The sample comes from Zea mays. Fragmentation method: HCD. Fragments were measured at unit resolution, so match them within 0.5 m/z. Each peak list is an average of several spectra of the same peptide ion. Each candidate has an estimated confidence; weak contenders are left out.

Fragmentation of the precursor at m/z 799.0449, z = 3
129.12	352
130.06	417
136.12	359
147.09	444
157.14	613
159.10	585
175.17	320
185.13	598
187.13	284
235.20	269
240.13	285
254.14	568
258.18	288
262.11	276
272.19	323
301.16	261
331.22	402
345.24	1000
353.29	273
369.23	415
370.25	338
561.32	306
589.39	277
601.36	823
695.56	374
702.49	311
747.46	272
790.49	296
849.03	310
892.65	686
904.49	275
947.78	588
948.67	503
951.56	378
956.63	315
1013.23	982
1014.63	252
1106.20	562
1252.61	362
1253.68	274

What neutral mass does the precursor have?
Neutral mass: 2394.113 Da; formula: (m/z − 1.00728) × 3.

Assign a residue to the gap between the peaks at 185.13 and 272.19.
The gap equals 87.06 and corresponds to serine (S), which has a residue mass of 87.03.

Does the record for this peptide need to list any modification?
None to report.

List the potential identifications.
#1 IASVLQSSGYHADDGFWSEPTK - confident

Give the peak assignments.
147.09 = y1, 345.24 = y3, 561.32 = y5, 747.46 = y6, 951.56 = y8, 1252.61 = y11, 695.56 = y12(2+), 849.03 = y15(2+), 892.65 = y16(2+), 956.63 = y17(2+), 1013.23 = y18(2+), 1106.20 = y20(2+), 185.13 = b2, 272.19 = b3, 129.12 = y1-H2O, 589.39 = y16-H2O(3+), 254.14 = b3-H2O, 353.29 = b4-H2O, 157.14 = a2, 136.12 = immonium Y, 159.10 = immonium W, 1253.68 = y11 13C